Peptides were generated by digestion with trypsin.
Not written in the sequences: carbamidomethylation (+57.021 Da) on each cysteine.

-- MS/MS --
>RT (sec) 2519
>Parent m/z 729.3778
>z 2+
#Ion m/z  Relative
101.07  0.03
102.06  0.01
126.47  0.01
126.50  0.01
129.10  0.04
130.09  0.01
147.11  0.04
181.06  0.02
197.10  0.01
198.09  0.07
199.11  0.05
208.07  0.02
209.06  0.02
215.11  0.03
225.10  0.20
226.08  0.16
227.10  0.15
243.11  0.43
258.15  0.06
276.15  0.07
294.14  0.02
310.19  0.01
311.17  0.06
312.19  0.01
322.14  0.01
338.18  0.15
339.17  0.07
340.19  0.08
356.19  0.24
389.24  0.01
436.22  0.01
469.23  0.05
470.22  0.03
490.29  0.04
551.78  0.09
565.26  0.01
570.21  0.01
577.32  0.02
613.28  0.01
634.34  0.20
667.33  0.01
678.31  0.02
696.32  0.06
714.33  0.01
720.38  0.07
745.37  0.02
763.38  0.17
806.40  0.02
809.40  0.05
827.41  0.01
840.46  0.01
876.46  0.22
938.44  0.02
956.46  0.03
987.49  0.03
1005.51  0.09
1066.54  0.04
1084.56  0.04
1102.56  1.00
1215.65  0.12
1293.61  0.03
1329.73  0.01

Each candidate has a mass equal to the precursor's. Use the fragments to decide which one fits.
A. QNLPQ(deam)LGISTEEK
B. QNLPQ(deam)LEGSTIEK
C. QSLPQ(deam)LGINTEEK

Chosen: B (QNLPQ(deam)LEGSTIEK). Matched b and y ions by option: 10 for A, 14 for B and 2 for C.

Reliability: 0.99
Fragment ions:
1102.56  y10
243.11  b2
356.19  b3
876.46  y8
634.34  y6
225.10  b2-H2O
763.38  y7
226.08  b2-NH3
227.10  int(PQ(deam))
338.18  b3-H2O
1215.65  y11
551.78  y10²⁺
1005.51  y9
340.19  int(LPQ(deam))
276.15  y2
339.17  b3-NH3
720.38  prec-H2O²⁺
258.15  y2-H2O
469.23  int(PQ(deam)LE)
199.11  int(PQ(deam)-CO)
147.11  y1
129.10  y1-H2O
490.29  y4
1084.56  y10-H2O
215.11  a2
987.49  y9-H2O
101.07  a1
577.32  y5
806.40  b7-H2O
745.37  y7-H2O
565.26  b5-NH3
389.24  y3
130.09  y1-NH3
436.22  b4-NH3
613.28  int(PQ(deam)LEGS)
102.06  imm(E)